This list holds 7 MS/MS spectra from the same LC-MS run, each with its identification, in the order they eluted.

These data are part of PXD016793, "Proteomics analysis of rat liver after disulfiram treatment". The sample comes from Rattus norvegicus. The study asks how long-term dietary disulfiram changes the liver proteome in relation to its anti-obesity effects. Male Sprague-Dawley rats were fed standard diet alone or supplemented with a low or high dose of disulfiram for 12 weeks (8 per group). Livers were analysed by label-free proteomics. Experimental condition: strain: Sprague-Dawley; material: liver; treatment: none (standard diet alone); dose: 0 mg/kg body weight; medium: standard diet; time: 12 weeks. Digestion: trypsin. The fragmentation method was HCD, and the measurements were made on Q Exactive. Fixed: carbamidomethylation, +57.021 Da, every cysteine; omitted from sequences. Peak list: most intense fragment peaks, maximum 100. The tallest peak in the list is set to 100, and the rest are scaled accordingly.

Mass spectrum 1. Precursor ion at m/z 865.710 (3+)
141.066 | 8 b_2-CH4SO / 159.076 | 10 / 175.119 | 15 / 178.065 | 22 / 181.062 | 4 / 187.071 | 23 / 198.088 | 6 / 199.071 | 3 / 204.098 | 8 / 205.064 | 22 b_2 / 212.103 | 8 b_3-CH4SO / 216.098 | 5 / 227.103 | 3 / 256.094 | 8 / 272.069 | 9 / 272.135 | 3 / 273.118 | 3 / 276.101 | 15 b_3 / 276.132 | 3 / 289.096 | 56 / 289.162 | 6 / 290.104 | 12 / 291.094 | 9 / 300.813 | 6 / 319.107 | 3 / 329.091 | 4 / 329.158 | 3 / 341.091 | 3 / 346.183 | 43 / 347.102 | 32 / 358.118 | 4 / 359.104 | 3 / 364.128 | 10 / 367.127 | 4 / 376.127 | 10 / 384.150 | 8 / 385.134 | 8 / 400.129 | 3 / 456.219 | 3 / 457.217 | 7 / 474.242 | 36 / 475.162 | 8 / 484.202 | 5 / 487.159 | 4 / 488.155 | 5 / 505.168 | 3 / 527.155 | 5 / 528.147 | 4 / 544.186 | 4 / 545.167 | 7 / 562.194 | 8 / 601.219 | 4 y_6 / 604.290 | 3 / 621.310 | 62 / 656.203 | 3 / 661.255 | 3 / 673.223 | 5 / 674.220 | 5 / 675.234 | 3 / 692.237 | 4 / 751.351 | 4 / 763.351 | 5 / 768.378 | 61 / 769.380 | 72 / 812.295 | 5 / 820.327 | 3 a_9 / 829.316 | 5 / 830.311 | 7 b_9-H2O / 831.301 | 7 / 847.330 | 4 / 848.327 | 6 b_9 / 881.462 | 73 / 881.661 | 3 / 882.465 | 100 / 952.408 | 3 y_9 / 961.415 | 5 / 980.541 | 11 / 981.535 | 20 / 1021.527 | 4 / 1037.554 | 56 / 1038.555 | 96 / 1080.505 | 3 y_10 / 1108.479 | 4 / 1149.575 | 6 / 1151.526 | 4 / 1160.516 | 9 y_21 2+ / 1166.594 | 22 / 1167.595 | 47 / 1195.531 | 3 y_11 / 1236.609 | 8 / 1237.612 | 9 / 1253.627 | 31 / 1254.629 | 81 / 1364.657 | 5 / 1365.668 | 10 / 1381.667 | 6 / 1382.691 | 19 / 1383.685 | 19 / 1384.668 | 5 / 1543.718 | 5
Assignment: M(+15.99)GAPESGMAEYLFDKHTLGHGDES
Posterior probability: 90%
Other contenders: none
Monoisotopic mass: 2594.1054 Da | Bond coverage: 7 of 23
Probable co-eluting peptide: GECQSEGVLFFQGNR, charge 2, m/z 864.39; its peaks: y_1 175.119, b_2 187.071, y_2 289.162, y_3 346.183, b_3 347.102, y_4 474.242, b_4 475.162, b_5 562.194, y_5 621.310, y_6 768.378, y_7 881.462, y_9 1037.554, y_10 1166.594, y_11 1253.627

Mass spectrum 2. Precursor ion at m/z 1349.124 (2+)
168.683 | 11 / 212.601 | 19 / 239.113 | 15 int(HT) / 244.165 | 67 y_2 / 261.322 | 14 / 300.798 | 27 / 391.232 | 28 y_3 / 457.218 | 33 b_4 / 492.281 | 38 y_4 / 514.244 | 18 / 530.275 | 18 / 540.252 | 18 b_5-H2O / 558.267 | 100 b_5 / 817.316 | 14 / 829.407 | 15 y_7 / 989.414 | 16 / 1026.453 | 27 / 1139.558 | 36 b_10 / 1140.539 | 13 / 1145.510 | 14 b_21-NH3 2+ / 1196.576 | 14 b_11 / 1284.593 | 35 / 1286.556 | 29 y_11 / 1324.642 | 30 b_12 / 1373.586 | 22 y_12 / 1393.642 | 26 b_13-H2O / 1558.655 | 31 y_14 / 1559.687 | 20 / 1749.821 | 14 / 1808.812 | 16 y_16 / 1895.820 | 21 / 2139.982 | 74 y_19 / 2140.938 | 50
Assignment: ATFHTPFSHLGQSPEACSSYTFPK
Posterior probability: 90%
Other contenders: none
Monoisotopic mass: 2696.2329 Da | Bond coverage: 11 of 23

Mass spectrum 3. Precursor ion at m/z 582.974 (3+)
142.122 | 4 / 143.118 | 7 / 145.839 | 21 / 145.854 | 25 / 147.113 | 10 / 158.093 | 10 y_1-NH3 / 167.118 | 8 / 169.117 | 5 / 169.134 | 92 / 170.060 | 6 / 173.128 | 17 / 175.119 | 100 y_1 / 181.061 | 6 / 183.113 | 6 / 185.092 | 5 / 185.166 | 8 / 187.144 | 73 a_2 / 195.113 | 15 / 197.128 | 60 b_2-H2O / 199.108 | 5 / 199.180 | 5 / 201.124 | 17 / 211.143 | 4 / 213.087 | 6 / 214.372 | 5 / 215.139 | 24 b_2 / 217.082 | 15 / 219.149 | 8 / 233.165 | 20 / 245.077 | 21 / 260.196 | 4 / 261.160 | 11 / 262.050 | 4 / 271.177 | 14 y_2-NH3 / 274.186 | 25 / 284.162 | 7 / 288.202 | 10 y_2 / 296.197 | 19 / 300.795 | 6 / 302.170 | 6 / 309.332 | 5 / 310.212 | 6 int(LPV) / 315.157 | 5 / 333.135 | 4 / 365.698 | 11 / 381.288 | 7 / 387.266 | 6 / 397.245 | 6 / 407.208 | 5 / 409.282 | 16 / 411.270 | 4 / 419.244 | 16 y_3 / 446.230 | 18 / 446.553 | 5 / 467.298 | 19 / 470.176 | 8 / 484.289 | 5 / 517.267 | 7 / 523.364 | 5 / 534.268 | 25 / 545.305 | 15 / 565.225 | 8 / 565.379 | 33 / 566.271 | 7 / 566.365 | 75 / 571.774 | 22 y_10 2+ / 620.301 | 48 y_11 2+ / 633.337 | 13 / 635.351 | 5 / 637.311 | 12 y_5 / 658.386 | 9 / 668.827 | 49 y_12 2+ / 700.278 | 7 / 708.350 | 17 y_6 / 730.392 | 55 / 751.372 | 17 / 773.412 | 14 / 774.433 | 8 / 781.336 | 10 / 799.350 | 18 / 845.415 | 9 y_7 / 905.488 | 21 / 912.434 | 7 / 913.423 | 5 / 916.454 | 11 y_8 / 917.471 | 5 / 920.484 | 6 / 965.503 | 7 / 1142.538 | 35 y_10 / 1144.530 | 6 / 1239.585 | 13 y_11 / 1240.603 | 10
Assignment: TLPVPPPEAHASMMLR
Posterior probability: 99%
Other contenders: none
Monoisotopic mass: 1745.8957 Da | Bond coverage: 11 of 15
Probable co-eluting peptide: DEFDIVGDVR, charge 2, m/z 582.78; its peaks: b_2 245.077, y_2 274.186, y_5 545.305, y_6 658.386, y_7 773.412, y_8 920.484

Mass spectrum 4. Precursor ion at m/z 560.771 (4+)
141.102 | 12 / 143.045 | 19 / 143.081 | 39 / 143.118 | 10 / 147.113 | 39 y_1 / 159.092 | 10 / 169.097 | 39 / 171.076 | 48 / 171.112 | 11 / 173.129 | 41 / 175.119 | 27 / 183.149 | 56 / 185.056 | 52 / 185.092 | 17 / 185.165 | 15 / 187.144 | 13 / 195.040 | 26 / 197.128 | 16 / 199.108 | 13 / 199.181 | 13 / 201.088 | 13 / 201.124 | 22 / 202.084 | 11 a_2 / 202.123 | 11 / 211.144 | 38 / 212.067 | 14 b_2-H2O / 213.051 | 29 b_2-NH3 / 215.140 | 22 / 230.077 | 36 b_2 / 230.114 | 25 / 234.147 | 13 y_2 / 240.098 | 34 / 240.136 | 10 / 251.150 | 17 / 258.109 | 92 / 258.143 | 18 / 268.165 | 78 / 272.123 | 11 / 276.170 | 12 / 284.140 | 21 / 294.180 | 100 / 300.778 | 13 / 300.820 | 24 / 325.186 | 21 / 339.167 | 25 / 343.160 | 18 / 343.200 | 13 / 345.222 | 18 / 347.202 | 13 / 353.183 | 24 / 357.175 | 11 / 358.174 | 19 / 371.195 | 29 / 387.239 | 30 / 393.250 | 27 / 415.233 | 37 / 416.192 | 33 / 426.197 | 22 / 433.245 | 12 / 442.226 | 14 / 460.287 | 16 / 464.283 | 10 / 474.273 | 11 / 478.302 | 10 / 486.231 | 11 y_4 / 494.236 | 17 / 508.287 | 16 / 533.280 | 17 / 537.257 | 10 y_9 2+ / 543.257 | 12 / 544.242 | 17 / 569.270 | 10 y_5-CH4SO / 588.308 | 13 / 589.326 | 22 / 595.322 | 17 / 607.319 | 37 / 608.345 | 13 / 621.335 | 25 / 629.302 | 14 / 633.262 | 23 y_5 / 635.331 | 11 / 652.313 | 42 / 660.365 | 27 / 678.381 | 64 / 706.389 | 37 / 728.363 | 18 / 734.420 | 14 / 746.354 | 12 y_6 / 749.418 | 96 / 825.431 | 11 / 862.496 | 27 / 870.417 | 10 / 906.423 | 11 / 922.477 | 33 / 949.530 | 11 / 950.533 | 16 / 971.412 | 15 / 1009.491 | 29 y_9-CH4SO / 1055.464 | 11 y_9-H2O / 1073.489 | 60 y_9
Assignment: DNPLVNYTHLPTEIM(+15.99)DHSK
Posterior probability: 90%
Other contenders: none
Monoisotopic mass: 2239.0579 Da | Bond coverage: 7 of 18

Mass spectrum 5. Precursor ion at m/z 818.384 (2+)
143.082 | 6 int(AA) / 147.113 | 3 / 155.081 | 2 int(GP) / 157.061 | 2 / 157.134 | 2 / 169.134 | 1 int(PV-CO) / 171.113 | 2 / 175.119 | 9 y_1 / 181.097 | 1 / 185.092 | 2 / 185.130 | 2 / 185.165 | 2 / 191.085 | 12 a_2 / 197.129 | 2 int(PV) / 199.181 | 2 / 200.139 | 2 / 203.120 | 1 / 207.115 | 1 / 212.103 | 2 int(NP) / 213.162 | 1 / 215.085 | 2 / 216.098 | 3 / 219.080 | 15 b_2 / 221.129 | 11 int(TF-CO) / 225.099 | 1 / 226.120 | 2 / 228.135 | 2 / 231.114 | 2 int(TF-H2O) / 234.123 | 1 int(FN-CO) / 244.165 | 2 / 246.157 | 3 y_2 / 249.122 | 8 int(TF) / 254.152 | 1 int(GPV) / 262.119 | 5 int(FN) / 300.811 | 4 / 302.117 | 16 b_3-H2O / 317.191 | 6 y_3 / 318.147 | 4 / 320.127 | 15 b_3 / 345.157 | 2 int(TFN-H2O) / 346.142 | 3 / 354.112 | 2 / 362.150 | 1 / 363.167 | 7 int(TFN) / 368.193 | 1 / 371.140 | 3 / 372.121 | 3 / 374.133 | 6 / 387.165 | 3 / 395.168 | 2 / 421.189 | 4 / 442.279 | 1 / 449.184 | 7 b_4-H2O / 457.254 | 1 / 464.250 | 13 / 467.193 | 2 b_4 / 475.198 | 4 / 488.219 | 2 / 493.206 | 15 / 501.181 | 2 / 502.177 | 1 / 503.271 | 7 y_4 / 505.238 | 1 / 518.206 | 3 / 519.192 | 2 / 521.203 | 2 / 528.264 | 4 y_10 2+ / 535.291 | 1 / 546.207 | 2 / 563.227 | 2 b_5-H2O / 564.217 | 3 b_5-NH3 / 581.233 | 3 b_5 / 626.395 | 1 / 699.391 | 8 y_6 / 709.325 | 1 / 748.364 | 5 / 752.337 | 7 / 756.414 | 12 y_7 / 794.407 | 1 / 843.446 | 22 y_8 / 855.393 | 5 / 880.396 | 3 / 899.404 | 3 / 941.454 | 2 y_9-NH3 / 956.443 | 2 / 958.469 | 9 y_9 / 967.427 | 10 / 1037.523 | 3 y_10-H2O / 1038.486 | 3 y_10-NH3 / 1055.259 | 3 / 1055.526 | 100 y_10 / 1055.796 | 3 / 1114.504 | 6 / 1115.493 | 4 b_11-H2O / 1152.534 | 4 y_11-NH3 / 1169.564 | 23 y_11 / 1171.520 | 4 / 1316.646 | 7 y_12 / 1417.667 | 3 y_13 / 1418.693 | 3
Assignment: SMTFNPDSGPVWAAR
Posterior probability: 99%
Other contenders: none
Monoisotopic mass: 1634.7511 Da | Bond coverage: 12 of 14

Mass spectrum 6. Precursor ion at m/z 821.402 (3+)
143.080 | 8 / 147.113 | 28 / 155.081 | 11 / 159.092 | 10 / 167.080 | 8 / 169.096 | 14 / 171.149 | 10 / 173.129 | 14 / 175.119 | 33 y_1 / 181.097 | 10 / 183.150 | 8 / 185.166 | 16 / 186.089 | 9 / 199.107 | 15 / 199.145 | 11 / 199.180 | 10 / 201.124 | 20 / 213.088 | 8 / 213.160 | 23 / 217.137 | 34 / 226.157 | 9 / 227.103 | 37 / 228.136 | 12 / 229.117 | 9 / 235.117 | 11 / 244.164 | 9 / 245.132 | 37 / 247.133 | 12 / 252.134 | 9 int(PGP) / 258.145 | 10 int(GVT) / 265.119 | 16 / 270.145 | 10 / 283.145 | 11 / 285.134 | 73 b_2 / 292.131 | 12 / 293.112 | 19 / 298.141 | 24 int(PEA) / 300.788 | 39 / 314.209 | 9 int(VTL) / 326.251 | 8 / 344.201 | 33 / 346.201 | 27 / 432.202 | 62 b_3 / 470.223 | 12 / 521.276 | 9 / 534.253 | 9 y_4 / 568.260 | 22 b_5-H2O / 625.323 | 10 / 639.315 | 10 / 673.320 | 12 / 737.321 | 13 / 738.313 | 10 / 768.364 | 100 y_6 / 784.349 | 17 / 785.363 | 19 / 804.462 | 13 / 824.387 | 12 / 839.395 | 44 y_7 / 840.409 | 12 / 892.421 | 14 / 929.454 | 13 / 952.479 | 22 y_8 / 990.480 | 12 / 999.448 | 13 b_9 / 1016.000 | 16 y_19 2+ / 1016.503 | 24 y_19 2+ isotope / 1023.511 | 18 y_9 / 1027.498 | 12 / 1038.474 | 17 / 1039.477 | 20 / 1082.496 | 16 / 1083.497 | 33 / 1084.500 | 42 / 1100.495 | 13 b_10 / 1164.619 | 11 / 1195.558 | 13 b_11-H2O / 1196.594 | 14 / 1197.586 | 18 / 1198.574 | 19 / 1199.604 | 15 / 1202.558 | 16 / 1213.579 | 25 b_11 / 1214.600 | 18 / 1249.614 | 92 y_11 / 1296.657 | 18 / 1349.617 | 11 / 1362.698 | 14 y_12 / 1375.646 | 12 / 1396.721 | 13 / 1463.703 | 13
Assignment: FHFPGPCGVTLPEALAPHETER
Posterior probability: 99%
Other contenders: none
Monoisotopic mass: 2461.1849 Da | Bond coverage: 11 of 21

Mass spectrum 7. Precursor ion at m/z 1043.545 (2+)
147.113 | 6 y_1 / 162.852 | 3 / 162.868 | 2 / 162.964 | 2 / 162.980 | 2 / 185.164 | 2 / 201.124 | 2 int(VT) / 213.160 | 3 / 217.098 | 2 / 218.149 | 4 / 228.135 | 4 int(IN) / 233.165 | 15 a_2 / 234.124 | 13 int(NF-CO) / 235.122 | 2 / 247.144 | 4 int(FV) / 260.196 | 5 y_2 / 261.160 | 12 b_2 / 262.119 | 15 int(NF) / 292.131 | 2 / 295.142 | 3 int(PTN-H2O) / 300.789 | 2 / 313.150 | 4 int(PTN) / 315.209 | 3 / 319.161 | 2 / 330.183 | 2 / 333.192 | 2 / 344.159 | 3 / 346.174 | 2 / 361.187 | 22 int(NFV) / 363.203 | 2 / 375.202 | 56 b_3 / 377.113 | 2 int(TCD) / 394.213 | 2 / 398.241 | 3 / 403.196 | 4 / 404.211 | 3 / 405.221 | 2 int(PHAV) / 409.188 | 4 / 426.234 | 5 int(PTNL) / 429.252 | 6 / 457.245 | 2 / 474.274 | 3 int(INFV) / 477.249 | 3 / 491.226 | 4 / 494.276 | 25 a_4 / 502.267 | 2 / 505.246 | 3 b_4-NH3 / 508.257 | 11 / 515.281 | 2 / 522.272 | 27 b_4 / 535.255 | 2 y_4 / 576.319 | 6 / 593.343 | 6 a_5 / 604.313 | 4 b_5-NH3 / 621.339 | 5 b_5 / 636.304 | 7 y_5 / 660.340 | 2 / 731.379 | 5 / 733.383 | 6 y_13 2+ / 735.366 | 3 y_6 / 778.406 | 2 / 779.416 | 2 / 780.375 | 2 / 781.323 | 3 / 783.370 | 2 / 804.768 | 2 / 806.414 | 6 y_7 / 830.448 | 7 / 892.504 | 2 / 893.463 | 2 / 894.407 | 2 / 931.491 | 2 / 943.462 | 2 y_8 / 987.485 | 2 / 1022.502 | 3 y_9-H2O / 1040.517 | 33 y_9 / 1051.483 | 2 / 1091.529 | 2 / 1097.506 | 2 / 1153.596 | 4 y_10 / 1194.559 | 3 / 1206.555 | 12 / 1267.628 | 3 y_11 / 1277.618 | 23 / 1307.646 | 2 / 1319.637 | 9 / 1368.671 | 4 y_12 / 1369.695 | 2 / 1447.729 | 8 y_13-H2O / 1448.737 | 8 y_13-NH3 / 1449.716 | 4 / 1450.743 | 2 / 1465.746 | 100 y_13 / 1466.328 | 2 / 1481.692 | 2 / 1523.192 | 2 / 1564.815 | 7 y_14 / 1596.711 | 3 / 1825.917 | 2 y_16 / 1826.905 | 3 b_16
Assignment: FINFVPTNLPHAVTCDIK
Posterior probability: 99%
Other contenders: none
Monoisotopic mass: 2085.0717 Da | Bond coverage: 15 of 17